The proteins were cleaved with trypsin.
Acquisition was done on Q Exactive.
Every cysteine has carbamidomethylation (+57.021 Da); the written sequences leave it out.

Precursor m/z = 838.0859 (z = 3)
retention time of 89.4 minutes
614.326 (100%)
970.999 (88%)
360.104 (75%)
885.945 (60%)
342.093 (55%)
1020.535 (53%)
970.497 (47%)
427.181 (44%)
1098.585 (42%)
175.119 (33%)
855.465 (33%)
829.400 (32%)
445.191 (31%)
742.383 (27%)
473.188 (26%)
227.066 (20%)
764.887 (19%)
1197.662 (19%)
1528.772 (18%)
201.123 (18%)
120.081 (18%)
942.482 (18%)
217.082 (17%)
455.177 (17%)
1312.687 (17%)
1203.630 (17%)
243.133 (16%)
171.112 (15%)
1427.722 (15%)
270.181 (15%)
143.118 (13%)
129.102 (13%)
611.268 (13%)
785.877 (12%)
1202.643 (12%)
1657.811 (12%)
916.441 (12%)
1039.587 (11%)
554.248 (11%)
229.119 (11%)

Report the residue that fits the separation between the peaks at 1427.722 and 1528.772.
The step is 101.050; threonine (T) has residue mass 101.048 and matches it.

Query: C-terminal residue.
That is arginine (R).

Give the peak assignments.
175.119 y1, 614.326 y5, 742.383 y6, 855.465 y7, 970.497 y8, 1098.585 y9, 1197.662 y10, 1312.687 y11, 1427.722 y12, 1528.772 y13, 764.887 y13++, 942.482 y16++, 970.999 y17++, 1020.535 y18++, 360.104 b3, 473.188 b4, 1657.811 b15, 829.400 b15++, 885.945 b16++, 227.066 b2-H2O, 342.093 b3-H2O, 455.177 b4-H2O, 554.248 b5-H2O, 611.268 b6-H2O, 217.082 a2, 445.191 a4, 143.118 int(GI-CO), 171.112 int(GI), 201.123 int(DI-CO), 229.119 int(DI), 243.133 int(LE), 270.181 int(IVG)

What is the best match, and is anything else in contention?
EDDIVGILETDDVKDLQPLNDR [0.99]

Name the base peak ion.
The ion y5 accounts for m/z 614.326: the last 5 residues (PLNDR), charge 1+.

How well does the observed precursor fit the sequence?
The calculated m/z comes out at 838.0853, for an error of +0.7 ppm.

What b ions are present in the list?
b3, b4, b15 and b16.